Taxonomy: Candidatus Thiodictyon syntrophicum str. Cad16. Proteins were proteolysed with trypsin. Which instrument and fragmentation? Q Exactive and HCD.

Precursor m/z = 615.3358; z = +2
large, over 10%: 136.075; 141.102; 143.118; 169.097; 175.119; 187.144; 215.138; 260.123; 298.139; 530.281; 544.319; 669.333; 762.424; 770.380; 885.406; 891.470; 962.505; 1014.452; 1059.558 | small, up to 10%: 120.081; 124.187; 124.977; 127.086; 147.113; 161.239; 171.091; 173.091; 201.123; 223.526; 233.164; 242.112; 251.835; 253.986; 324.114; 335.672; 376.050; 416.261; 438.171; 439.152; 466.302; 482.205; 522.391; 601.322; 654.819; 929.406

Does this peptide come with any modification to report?
No, there is none to report.

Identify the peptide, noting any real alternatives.
AVPAEFAQQLR 0.99

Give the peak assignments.
175.119 = y1; 416.261 = y3; 544.319 = y4; 762.424 = y6; 891.470 = y7; 962.505 = y8; 1059.558 = y9; 530.281 = y9++; 143.118 = a2; 298.139 = int. PAE; 120.081 = imm F
Another precursor seems to contribute: TLEDTPFYSR, 2+, precursor 614.80. Ions: 215.138 = b2; 669.333 = y5; 770.380 = y6; 885.406 = y7; 1014.452 = y8